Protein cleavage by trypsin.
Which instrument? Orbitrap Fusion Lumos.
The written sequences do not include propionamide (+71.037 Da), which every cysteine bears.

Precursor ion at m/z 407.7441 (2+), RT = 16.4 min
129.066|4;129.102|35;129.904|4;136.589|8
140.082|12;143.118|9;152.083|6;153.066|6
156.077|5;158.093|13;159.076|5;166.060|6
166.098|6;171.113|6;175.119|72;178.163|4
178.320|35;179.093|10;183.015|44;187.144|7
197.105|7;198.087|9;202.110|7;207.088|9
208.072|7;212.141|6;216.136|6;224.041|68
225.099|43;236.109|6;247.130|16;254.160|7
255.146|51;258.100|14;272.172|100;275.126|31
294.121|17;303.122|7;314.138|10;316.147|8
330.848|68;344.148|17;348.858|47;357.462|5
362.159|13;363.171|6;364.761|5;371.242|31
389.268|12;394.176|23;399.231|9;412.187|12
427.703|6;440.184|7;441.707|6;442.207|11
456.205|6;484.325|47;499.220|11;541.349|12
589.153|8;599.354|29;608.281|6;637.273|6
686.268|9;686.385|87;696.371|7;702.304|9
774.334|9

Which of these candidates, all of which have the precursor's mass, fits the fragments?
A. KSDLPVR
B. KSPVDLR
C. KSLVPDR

Option A, KSDLPVR.

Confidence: high, 95%
Annotation: 158.093 (y1-NH3); 175.119 (y1); 216.136 (b2); 314.138 (b3-NH3); 371.242 (y3); 399.231 (parent-NH3++); 484.325 (y4); 599.354 (y5); 686.385 (y6)